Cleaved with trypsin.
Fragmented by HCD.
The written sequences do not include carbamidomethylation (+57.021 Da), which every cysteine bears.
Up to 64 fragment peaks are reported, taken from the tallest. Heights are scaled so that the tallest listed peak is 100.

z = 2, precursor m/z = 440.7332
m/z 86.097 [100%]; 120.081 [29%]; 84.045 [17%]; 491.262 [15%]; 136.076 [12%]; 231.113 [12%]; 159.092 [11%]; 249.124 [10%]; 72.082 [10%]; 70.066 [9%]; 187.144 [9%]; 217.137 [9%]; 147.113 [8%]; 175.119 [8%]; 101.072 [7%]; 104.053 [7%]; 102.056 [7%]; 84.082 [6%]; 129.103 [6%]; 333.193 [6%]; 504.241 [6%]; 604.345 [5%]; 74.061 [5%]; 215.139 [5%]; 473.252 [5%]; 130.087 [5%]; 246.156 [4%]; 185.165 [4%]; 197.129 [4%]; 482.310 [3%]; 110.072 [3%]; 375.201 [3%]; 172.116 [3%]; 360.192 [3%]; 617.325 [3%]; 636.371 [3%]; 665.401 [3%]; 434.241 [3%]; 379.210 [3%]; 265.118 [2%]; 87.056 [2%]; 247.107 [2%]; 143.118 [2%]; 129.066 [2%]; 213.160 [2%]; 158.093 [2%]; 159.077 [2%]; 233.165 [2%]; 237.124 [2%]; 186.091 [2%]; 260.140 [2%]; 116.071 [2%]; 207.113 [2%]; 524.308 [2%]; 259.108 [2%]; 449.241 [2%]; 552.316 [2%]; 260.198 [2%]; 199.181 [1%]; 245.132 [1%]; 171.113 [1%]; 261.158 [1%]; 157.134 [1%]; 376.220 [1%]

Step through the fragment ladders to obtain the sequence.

Precursor: m/z 440.7332; charge: 2+; neutral mass: 879.452 Da.

y ladder, starting at 19.018 for water plus a proton, read from the C-terminus:
y1 147.113: +128.095 = K
y2 333.193: +186.080 = W
y3 434.241: +101.048 = T
y4 491.262: +57.021 = G
y5 604.345: +113.083 = L/I
From: last y ion; to: whole peptide (MH+); difference: 276.11 = a gap, perhaps E + F

What the steps support is {276.11}LGTWK; they leave the rest open. Read L as L or I.

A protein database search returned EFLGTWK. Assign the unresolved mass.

EF accounts for the 276.11 gap (calc. 276.111).
Calculated mass 879.449 Da; observed 879.452 Da.

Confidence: 99%
Explained peaks: immonium T at 74.061 | immonium E-18 at 84.045 | immonium K-17 at 84.082 | immonium L/I at 86.097 | a1 at 102.056 | immonium F at 120.081 | y1-18 at 129.103 | y1-17 at 130.087 | int LG-28 at 143.118 | y1 at 147.113 | int GT at 159.077 | immonium W at 159.092 | int LG at 171.113 | int FL-28 at 233.165 | a2 at 249.124 | b2-18 at 259.108 | int FL at 261.158 | y2 at 333.193 | y3 at 434.241 | y4-18 at 473.252 | y4 at 491.262 | y5 at 604.345
Another precursor seems to contribute: YTLAQQLEEAR (3+), giving y1 at 175.119 | y2 at 246.156 | b2 at 265.118 | y3 at 375.201 | b4 at 449.241 | y4 at 504.241 | y5 at 617.325